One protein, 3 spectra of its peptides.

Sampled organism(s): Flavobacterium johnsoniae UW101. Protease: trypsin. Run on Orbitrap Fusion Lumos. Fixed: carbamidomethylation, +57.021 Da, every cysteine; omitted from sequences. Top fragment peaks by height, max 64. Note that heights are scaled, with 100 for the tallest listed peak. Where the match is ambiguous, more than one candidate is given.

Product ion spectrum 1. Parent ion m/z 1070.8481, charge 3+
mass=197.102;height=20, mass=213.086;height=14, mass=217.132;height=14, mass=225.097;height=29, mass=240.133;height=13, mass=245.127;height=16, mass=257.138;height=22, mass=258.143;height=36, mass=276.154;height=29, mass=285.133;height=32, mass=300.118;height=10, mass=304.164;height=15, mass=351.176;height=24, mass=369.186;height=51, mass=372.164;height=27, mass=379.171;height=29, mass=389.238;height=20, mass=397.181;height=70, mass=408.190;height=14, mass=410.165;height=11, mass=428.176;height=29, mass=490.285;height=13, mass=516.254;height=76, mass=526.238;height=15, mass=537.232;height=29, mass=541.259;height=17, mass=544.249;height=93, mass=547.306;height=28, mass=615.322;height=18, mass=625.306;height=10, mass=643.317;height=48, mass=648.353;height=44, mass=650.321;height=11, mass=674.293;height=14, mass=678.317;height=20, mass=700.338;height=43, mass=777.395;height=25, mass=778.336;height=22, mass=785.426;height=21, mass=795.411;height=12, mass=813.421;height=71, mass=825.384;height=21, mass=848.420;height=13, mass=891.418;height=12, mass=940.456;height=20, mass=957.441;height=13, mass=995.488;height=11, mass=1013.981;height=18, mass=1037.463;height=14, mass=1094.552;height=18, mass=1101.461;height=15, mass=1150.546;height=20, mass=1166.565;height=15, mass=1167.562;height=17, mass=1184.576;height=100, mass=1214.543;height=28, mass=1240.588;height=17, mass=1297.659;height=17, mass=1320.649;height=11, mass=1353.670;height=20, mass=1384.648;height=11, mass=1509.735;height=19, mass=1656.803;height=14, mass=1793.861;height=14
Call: ATSHFVGLPDSQIHFM(+15.99)ELPFYETGTIEK (99%)
What each peak is: [(1184.576, "y10"), (544.249, "b5"), (516.254, "a5"), (813.421, "b8"), (397.181, "b4"), (369.186, "a4"), (643.317, "b6"), (648.353, "y6"), (700.338, "b7"), (258.143, "y2-H2O"), (285.133, "internal-HF"), (379.171, "b4-H2O"), (537.232, "internal-FM(+15.99)EL"), (276.154, "y2"), (428.176, "internal-PDSQ"), (225.097, "internal-SH"), (547.306, "y5"), (372.164, "internal-SHF"), (777.395, "y7"), (257.138, "internal-HF-CO"), (785.426, "a8"), (678.317, "internal-PDSQIH"), (1353.670, "b13"), (940.456, "y8"), (389.238, "y3"), (197.102, "internal-SH-CO"), (1509.735, "y13-CH4SO"), (615.322, "a6"), (1013.981, "b18²⁺"), (1297.659, "y11"), (541.259, "internal-PDSQI"), (1240.588, "b12"), (1167.562, "y10-H2O 13C"), (245.127, "internal-PF"), (304.164, "internal-FVG"), (526.238, "b5-H2O"), (1166.565, "y10-H2O"), (1656.803, "y14-CH4SO"), (213.086, "internal-PD"), (408.190, "internal-PFY"), (217.132, "internal-PF-CO"), (1793.861, "y15-CH4SO"), (957.441, "b17²⁺"), (490.285, "y4"), (795.411, "b8-H2O"), (625.306, "b6-H2O"), (300.118, "internal-PDS")]

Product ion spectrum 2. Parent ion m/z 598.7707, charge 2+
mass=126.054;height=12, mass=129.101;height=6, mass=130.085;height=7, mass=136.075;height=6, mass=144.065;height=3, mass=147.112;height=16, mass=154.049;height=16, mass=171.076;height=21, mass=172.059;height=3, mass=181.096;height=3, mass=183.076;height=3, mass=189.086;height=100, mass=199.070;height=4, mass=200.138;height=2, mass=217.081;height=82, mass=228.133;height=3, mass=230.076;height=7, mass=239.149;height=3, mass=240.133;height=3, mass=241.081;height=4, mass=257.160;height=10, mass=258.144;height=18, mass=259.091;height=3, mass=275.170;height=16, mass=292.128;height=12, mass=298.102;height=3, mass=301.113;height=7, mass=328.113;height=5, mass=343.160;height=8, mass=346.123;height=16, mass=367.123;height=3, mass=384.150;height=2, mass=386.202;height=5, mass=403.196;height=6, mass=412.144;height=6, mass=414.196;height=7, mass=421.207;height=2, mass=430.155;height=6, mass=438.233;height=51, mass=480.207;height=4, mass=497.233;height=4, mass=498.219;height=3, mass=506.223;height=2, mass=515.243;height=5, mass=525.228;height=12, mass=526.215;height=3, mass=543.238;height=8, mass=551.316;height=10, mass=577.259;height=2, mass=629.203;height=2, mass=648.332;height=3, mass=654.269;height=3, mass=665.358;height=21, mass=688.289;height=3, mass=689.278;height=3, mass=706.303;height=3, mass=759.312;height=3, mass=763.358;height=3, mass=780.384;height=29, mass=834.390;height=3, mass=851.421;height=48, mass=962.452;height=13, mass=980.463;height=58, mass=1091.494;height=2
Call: SEEADNIYQK (99%)
What each peak is: [(189.086, "a2"), (217.081, "b2"), (980.463, "y8"), (438.233, "y3"), (851.421, "y7"), (780.384, "y6"), (665.358, "y5"), (258.144, "y2-NH3"), (147.112, "y1"), (346.123, "b3"), (275.170, "y2"), (962.452, "y8-H2O"), (292.128, "internal-YQ"), (551.316, "y4"), (257.160, "y2-H2O"), (343.160, "internal-DNI"), (130.085, "y1-NH3"), (414.196, "internal-ADNI"), (301.113, "internal-ADN"), (230.076, "internal-DN"), (129.101, "y1-H2O"), (136.075, "Y immonium"), (430.155, "internal-EADN"), (328.113, "b3-H2O"), (199.070, "b2-H2O"), (241.081, "internal-EE-H2O"), (648.332, "y5-NH3"), (259.091, "internal-EE"), (228.133, "internal-NI"), (763.358, "y6-NH3"), (759.312, "b7"), (834.390, "y7-NH3"), (1091.494, "y9-H2O"), (200.138, "internal-NI-CO"), (629.203, "b6-NH3"), (506.223, "internal-DNIY"), (421.207, "y3-NH3")]

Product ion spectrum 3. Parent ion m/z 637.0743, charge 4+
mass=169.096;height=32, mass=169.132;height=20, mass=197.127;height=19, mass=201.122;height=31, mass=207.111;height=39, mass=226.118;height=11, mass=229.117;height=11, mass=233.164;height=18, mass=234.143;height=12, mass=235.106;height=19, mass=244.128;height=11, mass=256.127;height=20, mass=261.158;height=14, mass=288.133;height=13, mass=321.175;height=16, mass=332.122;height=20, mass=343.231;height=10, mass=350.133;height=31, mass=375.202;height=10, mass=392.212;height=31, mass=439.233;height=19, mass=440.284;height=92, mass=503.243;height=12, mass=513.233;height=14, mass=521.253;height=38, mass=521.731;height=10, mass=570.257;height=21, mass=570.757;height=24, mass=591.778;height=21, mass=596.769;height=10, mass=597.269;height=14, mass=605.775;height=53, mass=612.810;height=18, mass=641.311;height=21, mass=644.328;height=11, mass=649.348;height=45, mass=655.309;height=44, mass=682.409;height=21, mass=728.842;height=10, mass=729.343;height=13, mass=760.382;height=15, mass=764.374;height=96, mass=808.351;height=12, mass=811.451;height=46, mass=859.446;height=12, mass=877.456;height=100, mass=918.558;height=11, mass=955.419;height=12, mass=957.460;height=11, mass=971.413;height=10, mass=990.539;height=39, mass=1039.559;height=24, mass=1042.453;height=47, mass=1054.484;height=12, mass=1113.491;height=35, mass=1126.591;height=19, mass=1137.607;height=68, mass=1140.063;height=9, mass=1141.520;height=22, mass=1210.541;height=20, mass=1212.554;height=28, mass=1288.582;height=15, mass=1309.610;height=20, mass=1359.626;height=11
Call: VPASFLQEHDNAVFILDKEASSK (99%)
What each peak is: [(877.456, "y8"), (764.374, "y7"), (1137.607, "y10"), (649.348, "y6"), (655.309, "b12²⁺"), (990.539, "y9"), (521.253, "y5"), (392.212, "y4"), (1309.610, "b12"), (256.127, "internal-PAS"), (169.132, "a2"), (439.233, "y8²⁺"), (197.127, "b2"), (321.175, "y3"), (760.382, "y14-NH3²⁺"), (503.243, "y5-H2O"), (234.143, "y2"), (859.446, "y8-H2O"), (957.460, "y17-NH3²⁺")]
Likely co-fragmented peptide: FSDIELEPPVK [z=2] - b2 235.106, y3 343.231, b3 350.133, y4 440.284, y6 682.409, y7 811.451, y9 1039.559, y10 1126.591

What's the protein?
Glucosamine-6-phosphate deaminase (Fjoh_2381, A5FHB8).

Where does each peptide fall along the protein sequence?
VPASFLQEHDNAVFILDKEASSK (242-264), SEEADNIYQK (426-435), ATSHFVGLPDSQIHFMELPFYETGTIEK (467-494).

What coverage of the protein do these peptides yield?
They account for 61 of the protein's 642 residues (10%).